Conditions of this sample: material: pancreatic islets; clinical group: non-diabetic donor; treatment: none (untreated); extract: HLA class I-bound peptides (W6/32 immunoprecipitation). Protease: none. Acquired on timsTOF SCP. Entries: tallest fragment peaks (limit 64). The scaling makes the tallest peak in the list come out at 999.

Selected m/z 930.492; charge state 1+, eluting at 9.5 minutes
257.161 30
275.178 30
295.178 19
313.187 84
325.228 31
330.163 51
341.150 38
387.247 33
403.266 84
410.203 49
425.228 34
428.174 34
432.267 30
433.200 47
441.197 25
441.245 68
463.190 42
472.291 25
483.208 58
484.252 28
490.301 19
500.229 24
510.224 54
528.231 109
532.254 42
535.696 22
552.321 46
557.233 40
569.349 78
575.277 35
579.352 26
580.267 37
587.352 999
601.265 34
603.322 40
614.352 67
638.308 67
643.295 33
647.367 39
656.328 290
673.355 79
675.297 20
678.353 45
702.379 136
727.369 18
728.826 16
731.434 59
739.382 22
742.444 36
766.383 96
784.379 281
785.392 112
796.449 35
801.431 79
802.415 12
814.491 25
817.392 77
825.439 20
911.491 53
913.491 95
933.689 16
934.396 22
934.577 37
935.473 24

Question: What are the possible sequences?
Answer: LDDPSKQK (confident, 99%)

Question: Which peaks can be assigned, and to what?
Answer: 257.161 = y2-H2O | 275.178 = y2 | 295.178 = internal PSK-H2O | 313.187 = internal PSK | 403.266 = y3 | 441.197 = b4 | 441.245 = internal PSKQ | 472.291 = y4-H2O | 490.301 = y4 | 500.229 = a5 | 510.224 = b5-H2O | 528.231 = b5 | 569.349 = y5-H2O | 587.352 = y5 | 638.308 = b6-H2O | 656.328 = b6 | 702.379 = y6 | 766.383 = b7-H2O | 784.379 = b7 | 785.392 = b7+i | 817.392 = y7

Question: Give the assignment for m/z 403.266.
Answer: The identity of the m/z 403.266 peak is y3: the last 3 residues (KQK), charge 1+.

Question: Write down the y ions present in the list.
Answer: y2, y3, y4, y5, y6 and y7.

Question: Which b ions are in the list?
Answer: b4, b5, b6 and b7.

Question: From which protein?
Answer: SWI/SNF-related matrix-associated actin-dependent regulator of chromatin subfamily D member 2 (SMARCD2, Q92925), residues 239 to 246; the same sequence is also encoded elsewhere (other genes: 1).